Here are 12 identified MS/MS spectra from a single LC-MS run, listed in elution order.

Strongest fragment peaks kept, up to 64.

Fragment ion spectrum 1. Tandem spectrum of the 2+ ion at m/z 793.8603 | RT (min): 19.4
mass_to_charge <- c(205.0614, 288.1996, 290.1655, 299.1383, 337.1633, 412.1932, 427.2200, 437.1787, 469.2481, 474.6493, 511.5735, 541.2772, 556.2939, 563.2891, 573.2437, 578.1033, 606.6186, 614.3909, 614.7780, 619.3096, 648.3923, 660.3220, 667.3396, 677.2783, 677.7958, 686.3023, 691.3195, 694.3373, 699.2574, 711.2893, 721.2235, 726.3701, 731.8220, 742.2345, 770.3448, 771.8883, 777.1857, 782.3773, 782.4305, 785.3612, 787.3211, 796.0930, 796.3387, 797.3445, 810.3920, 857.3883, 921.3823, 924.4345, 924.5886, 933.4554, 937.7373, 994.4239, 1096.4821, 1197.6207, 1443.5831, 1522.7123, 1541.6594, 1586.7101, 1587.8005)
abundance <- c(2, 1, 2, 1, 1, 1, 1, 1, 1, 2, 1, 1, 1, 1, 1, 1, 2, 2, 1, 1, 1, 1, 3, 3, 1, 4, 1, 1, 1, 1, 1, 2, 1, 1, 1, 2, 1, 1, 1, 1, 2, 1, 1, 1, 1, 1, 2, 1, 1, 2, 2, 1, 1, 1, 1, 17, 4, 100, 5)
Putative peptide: KSQM(+15.99)GDAADYSEIR, high
Modified residues: oxidation on M4 | Calculated mass: 1585.7042 Da | Protein: Probable transcriptional regulatory protein CCNA_03352 (CCNA_03352, B8H462) | Protein's organism: Caulobacter vibrioides | Observed mass: 1585.706 Da
Matched peaks:
* 1586.7101 = precursor
* 686.3023 = y12++
* 667.3396 = y5
* 677.2783 = y12-H2O++
* 288.1996 = y2
* 677.7958 = y12-NH3++
* 785.3612 = precursor-NH3++
* 782.3773 = y6
* 1096.4821 = y10
* 924.4345 = y8

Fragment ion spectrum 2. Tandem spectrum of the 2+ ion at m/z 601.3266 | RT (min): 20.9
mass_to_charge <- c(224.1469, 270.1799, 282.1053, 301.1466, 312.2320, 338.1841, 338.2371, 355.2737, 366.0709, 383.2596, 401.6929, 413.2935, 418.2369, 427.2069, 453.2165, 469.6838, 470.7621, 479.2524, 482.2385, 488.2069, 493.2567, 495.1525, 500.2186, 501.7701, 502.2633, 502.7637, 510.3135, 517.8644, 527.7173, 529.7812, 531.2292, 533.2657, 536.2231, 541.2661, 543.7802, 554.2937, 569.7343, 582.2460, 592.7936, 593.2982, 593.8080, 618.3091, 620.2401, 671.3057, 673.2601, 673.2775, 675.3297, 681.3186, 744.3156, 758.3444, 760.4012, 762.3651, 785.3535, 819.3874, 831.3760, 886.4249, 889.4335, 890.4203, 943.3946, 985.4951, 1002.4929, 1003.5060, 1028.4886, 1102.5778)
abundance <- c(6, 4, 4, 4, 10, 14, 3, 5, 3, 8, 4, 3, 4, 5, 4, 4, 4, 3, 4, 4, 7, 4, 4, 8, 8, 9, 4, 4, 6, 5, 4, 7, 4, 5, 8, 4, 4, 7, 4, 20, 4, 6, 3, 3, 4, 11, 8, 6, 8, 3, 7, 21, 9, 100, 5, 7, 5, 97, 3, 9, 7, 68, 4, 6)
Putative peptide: VVIAGSGEAAEAK, very high
Modified residues: none | Calculated mass: 1200.6350 Da | Protein: precorrin-2 dehydrogenase (CCNA_00024, A0A0H3C2J6) | Protein's organism: Caulobacter vibrioides | Observed mass: 1200.639 Da
Matched peaks:
* 819.3874 = y9
* 890.4203 = y10
* 1003.5060 = y11
* 762.3651 = y8
* 312.2320 = b3
* 502.7637 = y11++ isotope
* 985.4951 = y11-H2O
* 383.2596 = b4
* 675.3297 = y7
* 502.2633 = y11++
* 493.2567 = y11-H2O++
* 618.3091 = y6
* 1102.5778 = y12
* 355.2737 = a4
* 418.2369 = y4
* 301.1466 = y6-NH3++

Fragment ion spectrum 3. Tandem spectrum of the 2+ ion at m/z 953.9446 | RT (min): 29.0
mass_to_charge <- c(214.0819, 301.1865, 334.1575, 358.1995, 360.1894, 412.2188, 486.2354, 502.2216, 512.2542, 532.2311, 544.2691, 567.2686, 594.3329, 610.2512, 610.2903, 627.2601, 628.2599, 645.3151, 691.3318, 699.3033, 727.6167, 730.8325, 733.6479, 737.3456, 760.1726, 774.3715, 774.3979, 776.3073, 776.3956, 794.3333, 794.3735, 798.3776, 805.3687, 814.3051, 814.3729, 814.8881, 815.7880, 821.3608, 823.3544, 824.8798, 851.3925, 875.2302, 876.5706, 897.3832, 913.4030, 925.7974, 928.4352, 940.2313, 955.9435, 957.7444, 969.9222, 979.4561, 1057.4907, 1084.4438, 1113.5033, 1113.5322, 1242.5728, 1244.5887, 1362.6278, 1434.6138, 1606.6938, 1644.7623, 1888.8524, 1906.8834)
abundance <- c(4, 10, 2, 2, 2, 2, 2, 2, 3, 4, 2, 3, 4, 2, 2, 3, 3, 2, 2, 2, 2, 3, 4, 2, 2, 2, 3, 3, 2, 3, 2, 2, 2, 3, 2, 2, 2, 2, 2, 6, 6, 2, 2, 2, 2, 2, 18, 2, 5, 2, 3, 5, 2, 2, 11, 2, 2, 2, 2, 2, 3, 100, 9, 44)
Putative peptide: YVPSAFEGQPGETDQPGK, very high
Modified residues: none | Calculated mass: 1905.8745 Da | Protein: dTDP-glucose 4,6-dehydratase (CCNA_01439, A0A0H3C7C2) | Protein's organism: Caulobacter vibrioides | Observed mass: 1905.875 Da
Matched peaks:
* 1644.7623 = y16
* 1906.8834 = precursor
* 928.4352 = y9
* 1113.5033 = y11
* 301.1865 = y3
* 851.3925 = b8
* 979.4561 = b9
* 1606.6938 = b15
* 730.8325 = y14++
* 628.2599 = internal PGETDQ
* 645.3151 = y6
* 774.3715 = y7
* 794.3735 = b7
* 544.2691 = y5
* 412.2188 = y4-NH3
* 814.3729 = y8-NH3
* 360.1894 = b3
* 1242.5728 = y12

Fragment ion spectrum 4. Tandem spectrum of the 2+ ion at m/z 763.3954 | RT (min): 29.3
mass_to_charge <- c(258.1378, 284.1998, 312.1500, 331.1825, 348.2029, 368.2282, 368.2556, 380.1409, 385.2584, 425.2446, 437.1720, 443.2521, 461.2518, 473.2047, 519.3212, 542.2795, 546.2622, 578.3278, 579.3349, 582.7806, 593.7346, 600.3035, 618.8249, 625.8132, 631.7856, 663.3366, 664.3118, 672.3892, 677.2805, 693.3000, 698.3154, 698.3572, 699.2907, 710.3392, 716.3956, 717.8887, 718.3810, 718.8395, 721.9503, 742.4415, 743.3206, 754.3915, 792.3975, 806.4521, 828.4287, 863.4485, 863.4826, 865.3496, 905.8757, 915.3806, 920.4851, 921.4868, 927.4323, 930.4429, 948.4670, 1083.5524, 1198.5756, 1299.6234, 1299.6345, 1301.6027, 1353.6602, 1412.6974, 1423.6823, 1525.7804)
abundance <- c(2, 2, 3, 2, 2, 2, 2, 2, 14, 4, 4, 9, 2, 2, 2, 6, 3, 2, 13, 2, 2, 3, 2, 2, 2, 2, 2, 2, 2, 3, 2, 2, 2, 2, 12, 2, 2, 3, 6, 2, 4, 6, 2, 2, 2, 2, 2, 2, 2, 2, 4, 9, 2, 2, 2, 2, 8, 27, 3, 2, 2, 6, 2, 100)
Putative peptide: ILTDYGFHGHPLR, very high
Modified residues: none | Calculated mass: 1524.7837 Da | Protein: NADH-quinone oxidoreductase subunit C (nuoC, Q9A6X2) | Protein's organism: Caulobacter vibrioides | Observed mass: 1524.776 Da
Matched peaks:
* 1299.6234 = y11
* 385.2584 = y3
* 579.3349 = y5
* 716.3956 = y6
* 443.2521 = b4
* 1198.5756 = y10
* 542.2795 = y9++
* 754.3915 = precursor-H2O++
* 1412.6974 = y12
* 920.4851 = y8
* 425.2446 = b4-H2O
* 863.4485 = y7
* 1083.5524 = y9
* 792.3975 = b7-H2O
* 348.2029 = internal HPL
* 368.2282 = y3-NH3
* 663.3366 = b6

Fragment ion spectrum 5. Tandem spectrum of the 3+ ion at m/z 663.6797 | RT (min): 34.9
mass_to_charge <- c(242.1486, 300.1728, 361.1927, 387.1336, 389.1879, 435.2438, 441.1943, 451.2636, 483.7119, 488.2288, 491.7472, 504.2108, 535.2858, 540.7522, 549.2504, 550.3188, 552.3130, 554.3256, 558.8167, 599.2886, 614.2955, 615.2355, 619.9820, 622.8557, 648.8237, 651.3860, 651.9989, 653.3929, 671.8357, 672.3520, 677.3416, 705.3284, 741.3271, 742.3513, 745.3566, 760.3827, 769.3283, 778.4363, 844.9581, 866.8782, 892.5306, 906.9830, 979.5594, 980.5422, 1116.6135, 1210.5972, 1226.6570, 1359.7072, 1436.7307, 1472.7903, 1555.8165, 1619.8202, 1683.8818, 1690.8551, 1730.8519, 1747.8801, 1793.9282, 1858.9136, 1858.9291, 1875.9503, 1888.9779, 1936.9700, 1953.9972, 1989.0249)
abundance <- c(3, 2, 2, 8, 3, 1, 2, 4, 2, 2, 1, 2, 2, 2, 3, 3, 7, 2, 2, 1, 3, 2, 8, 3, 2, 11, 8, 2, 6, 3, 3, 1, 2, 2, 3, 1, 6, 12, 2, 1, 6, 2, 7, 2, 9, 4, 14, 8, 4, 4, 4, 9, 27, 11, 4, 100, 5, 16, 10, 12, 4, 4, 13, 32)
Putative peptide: IQGAM(+15.99)LDQHSLQVTYLR, very high
Modified residues: oxidation on M5 | Calculated mass: 1988.0149 Da | Protein: Polyferredoxin protein fixG (fixG, A0A0H3C861) | Protein's organism: Caulobacter vibrioides | Observed mass: 1988.017 Da
Matched peaks:
* 1747.8801 = y15
* 1989.0249 = precursor
* 1683.8818 = y15-CH4SO
* 1858.9136 = y16-NH3
* 1226.6570 = y10-H2O
* 1875.9503 = y16
* 1690.8551 = y14
* 651.3860 = y5
* 1116.6135 = y9
* 1619.8202 = y13
* 1359.7072 = y11
* 552.3130 = y4
* 979.5594 = y8
* 892.5306 = y7
* 671.8357 = y11-NH3++
* 1730.8519 = y15-NH3
* 1210.5972 = b11
* 451.2636 = y3
* 1555.8165 = y13-CH4SO
* 1472.7903 = y12
* 745.3566 = b7
* 549.2504 = b10++
* 242.1486 = b2
* 389.1879 = internal GAM(+15.99)L
* 558.8167 = y9++
* 540.7522 = b10-NH3++
* 504.2108 = internal M(+15.99)LDQ
* 535.2858 = y4-NH3

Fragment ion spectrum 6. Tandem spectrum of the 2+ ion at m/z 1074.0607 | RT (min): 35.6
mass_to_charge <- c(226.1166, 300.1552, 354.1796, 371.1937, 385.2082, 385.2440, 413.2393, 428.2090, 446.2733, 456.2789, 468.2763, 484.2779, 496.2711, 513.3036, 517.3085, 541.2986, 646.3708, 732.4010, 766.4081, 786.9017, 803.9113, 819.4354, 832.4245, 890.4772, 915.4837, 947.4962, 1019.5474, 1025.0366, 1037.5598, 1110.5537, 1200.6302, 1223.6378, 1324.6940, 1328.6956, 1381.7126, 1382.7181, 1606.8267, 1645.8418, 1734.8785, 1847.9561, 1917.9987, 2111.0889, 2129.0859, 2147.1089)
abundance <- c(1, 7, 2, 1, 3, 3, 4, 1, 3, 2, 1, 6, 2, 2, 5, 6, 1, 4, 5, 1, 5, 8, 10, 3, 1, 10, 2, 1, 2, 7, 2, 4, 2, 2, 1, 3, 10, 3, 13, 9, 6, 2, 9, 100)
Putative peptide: VEALAGPQGTLYGASSQAGTLR, very high
Modified residues: none | Calculated mass: 2146.1018 Da | Protein: TonB-dependent receptor (CCNA_03227, A0A0H3CB54) | Protein's organism: Caulobacter vibrioides | Observed mass: 2146.107 Da
Matched peaks:
* 2147.1089 = precursor
* 1734.8785 = y18
* 832.4245 = y17++
* 1606.8267 = y16
* 947.4962 = y10
* 1847.9561 = y19
* 819.4354 = y8
* 300.1552 = b3
* 1110.5537 = y11
* 541.2986 = b6
* 484.2779 = b5
* 766.4081 = b8
* 517.3085 = y5
* 803.9113 = y16++
* 1223.6378 = y12
* 732.4010 = y7
* 413.2393 = b4
* 446.2733 = y4
* 890.4772 = y9
* 385.2082 = internal EALA
* 1645.8418 = y17-H2O
* 385.2440 = a4
* 456.2789 = a5
* 513.3036 = a6
* 1019.5474 = b11-H2O
* 1328.6956 = b14
* 1037.5598 = b11
* 1200.6302 = b12
* 354.1796 = internal AGPQ
* 1324.6940 = y13
* 1381.7126 = y14
* 226.1166 = internal PQ
* 915.4837 = y19-H2O++

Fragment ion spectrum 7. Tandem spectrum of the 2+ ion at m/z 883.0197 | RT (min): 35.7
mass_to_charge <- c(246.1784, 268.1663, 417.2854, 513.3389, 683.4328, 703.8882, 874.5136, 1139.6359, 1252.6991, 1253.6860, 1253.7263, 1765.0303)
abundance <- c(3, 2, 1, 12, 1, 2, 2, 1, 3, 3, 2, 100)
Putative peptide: VALRELGSQGQIPGLVK, high
Modified residues: none | Calculated mass: 1764.0258 Da | Protein: Small ribosomal subunit protein uS14 (rpsN, Q9A8U0) | Protein's organism: Caulobacter vibrioides | Observed mass: 1764.025 Da
Matched peaks:
* 1765.0303 = precursor
* 513.3389 = y5
* 246.1784 = y2
* 1252.6991 = b12
* 874.5136 = precursor-NH3++
* 703.8882 = b14++
* 1139.6359 = b11

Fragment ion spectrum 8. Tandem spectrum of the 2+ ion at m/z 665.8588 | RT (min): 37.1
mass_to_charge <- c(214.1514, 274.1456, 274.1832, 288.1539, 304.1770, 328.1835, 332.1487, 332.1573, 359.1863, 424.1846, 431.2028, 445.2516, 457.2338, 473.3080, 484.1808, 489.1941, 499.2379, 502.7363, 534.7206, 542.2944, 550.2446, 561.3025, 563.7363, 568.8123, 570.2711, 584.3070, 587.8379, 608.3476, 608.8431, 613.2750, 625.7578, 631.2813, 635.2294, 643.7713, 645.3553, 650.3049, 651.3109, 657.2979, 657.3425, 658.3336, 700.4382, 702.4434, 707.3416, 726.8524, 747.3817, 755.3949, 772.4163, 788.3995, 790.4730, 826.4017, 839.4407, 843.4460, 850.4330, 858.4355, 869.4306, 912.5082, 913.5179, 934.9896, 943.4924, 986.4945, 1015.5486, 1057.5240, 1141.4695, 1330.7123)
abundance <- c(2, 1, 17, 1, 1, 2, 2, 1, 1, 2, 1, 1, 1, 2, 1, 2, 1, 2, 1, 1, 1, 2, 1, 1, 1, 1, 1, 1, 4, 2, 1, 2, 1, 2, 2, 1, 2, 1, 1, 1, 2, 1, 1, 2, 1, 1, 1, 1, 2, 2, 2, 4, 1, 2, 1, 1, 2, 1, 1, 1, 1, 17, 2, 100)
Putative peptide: DRFPDVIVDVR, very high
Modified residues: none | Calculated mass: 1329.7041 Da | Protein: Acetylornithine aminotransferase 2 (argD2, Q9A652) | Protein's organism: Caulobacter vibrioides | Observed mass: 1329.703 Da
Matched peaks:
* 1330.7123 = precursor
* 1057.5240 = b9
* 274.1832 = y2
* 843.4460 = b7
* 700.4382 = y6
* 631.2813 = b5
* 613.2750 = b5-H2O
* 328.1835 = internal DVI
* 826.4017 = b7-NH3
* 657.3425 = precursor-NH3++
* 499.2379 = b4-NH3
* 608.3476 = y10++
* 912.5082 = y8

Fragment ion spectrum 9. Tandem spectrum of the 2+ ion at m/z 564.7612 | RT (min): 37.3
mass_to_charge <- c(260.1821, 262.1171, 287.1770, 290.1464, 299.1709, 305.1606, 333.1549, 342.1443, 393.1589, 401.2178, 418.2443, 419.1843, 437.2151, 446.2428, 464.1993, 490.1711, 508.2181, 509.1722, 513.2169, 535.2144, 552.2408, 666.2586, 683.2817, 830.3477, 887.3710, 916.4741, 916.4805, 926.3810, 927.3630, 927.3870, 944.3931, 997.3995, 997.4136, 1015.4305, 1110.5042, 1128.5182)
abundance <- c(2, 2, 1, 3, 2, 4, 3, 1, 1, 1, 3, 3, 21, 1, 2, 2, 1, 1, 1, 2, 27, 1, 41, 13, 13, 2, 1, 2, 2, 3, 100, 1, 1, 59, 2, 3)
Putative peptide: IAGGFMDFDR, very high
Modified residues: none | Calculated mass: 1127.5070 Da | Protein: Large ribosomal subunit protein uL1 (rplA, B8H0P3) | Protein's organism: Caulobacter vibrioides | Observed mass: 1127.508 Da
Matched peaks:
* 944.3931 = y8
* 1015.4305 = y9
* 683.2817 = y5
* 552.2408 = y4
* 437.2151 = y3
* 830.3477 = y6
* 887.3710 = y7
* 333.1549 = internal AGGF
* 1128.5182 = precursor
* 418.2443 = a5
* 290.1464 = y2
* 299.1709 = b4
* 262.1171 = internal GGF
* 927.3630 = y8-NH3
* 535.2144 = y4-NH3
* 926.3810 = y8-H2O
* 509.1722 = internal MDFD
* 666.2586 = y5-NH3
* 342.1443 = y5++
* 393.1589 = internal GGFM
* 446.2428 = b5
* 997.4136 = y9-H2O
* 508.2181 = y9++

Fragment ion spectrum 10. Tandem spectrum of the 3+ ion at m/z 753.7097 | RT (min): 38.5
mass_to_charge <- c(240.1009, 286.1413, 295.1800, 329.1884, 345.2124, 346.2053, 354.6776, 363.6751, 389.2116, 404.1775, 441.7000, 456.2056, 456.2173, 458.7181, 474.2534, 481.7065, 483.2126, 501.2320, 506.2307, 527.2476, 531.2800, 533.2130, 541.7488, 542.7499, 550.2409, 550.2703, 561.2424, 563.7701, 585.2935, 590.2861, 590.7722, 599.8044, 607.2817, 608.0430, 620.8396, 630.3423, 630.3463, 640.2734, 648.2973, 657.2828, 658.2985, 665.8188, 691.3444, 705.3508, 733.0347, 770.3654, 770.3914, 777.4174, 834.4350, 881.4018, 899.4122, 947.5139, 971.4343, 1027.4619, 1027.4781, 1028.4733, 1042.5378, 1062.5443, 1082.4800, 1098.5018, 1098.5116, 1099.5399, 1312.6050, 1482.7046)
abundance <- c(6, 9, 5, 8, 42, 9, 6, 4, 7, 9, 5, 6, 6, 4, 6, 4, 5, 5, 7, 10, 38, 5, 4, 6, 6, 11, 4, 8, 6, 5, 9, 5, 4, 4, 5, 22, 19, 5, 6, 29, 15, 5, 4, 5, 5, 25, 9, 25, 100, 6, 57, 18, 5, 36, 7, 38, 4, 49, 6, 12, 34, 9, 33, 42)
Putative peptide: KDPDSNIEQAVDLGFVGEPTK, very high
Modified residues: none | Calculated mass: 2258.1067 Da | Protein: Acetylglutamate kinase (argB, B8GYF5) | Protein's organism: Caulobacter vibrioides | Observed mass: 2258.107 Da
Matched peaks:
* 834.4350 = y8
* 899.4122 = b8
* 1062.5443 = y10
* 345.2124 = y3
* 1482.7046 = b14
* 531.2800 = y5
* 1028.4733 = b9 isotope
* 1027.4619 = b9
* 1312.6050 = b12
* 657.2828 = b6
* 770.3654 = b7
* 777.4174 = y7
* 630.3463 = y6
* 947.5139 = y9
* 1098.5018 = b10
* 527.2476 = internal PDSNI
* 286.1413 = internal AVD
* 590.7722 = b11-NH3++
* 389.2116 = y7++
* 648.2973 = b12-NH3++
* 456.2056 = b4
* 474.2534 = y4
* 881.4018 = b8-H2O
* 590.2861 = b11-H2O++
* 441.7000 = b8-NH3++

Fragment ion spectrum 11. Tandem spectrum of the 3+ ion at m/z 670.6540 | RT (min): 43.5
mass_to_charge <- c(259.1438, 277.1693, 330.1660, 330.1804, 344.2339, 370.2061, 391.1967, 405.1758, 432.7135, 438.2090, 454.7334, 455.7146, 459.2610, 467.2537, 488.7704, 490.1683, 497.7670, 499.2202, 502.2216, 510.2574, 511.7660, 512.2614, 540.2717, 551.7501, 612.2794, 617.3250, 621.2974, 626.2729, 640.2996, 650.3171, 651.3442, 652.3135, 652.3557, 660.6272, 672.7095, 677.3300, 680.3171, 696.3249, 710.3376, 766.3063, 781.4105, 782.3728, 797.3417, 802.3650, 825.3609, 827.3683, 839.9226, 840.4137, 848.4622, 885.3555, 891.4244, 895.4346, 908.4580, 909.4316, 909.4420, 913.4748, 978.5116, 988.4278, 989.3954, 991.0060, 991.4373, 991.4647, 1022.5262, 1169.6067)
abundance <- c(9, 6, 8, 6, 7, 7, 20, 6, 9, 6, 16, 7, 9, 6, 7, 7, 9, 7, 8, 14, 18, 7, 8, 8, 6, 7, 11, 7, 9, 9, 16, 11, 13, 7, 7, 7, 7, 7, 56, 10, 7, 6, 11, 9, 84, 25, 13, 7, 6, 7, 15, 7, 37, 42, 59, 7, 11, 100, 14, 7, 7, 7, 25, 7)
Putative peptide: FKDIFQEIYDAEYAEK as its M+1 isotope, high
Modified residues: none | Calculated mass: 2007.9466 Da | Observed mass: 2008.940 Da (M+1 peak)
Matched peaks:
* 988.4278 = y8
* 825.3609 = y7
* 710.3376 = y6
* 908.4580 = b7
* 391.1967 = b3
* 454.7334 = b7++
* 651.3442 = b5
* 891.4244 = b7-NH3
* 510.2574 = y4
* 621.2974 = y5-H2O
* 259.1438 = b2-NH3
* 650.3171 = b10++
* 330.1660 = y3-NH3
* 677.3300 = b11-NH3++
* 405.1758 = internal FQE

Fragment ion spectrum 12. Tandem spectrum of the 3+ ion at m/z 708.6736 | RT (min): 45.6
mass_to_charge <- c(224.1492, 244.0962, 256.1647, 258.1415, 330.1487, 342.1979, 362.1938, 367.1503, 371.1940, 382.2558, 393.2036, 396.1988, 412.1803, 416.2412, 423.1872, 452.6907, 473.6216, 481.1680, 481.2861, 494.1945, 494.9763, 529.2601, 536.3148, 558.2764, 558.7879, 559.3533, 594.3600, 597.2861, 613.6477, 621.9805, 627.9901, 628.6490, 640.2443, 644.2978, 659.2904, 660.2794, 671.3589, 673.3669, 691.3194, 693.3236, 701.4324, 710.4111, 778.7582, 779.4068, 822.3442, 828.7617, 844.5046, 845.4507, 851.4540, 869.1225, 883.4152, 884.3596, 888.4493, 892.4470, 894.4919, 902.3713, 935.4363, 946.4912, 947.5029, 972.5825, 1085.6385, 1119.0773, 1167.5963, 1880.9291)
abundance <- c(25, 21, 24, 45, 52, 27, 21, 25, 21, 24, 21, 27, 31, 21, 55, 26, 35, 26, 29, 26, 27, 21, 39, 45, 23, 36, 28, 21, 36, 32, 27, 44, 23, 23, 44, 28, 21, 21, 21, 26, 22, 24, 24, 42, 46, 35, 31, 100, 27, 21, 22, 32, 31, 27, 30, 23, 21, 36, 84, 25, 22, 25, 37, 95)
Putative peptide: QDPPFDMAYITATHFLEK, high
Modified residues: none | Calculated mass: 2123.0034 Da | Protein: Glutathione synthetase (gshB, Q9ABS9) | Protein's organism: Caulobacter vibrioides | Observed mass: 2122.999 Da
Matched peaks:
* 845.4507 = y7
* 1880.9291 = y16
* 258.1415 = y2-H2O
* 659.2904 = internal PPFDMA
* 536.3148 = y4
* 946.4912 = y8
* 884.3596 = b8-H2O
* 892.4470 = y15++
* 902.3713 = b8
* 244.0962 = b2
* 673.3669 = y5

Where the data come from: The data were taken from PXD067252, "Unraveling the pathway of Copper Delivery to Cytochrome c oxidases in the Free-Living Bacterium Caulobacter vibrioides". Species sampled: Caulobacter vibrioides NA1000. Sample details: strain: NA1000; material: whole cells. Enzymatic digestion was performed using trypsin. Data acquired on timsTOF Pro.